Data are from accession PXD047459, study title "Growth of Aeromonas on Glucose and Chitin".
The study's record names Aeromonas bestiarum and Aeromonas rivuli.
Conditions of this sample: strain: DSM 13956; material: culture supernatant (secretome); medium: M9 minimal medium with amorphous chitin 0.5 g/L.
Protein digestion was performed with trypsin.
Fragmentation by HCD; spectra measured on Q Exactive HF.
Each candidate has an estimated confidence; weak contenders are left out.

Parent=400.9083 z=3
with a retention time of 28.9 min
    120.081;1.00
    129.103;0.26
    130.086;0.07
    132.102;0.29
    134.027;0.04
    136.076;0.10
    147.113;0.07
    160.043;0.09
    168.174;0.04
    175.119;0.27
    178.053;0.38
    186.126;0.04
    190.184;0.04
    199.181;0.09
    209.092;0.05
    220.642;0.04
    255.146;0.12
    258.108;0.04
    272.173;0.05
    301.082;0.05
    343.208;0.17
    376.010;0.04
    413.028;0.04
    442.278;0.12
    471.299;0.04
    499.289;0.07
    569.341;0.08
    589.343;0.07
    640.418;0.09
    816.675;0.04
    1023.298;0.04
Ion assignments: y_1+ (175.119); y_2+ (272.173); y_3+ (343.208); y_4+ (442.278); y_5+ (589.343); b_2+ (186.126); b_5+ (499.289); y_2-NH3+ (255.146); internal GEA (258.108); immonium F (120.081)
Putative peptide: KGEAILFVAPR
How sure: 0.99
Mods: none; Molecular formula: C56H93N15O14; Theoretical neutral mass: 1199.7026 Da; Mass error: +0.4 ppm; Share of listed intensity explained: 49%; Residues whose order the peaks leave open: K1-G2, E3-I5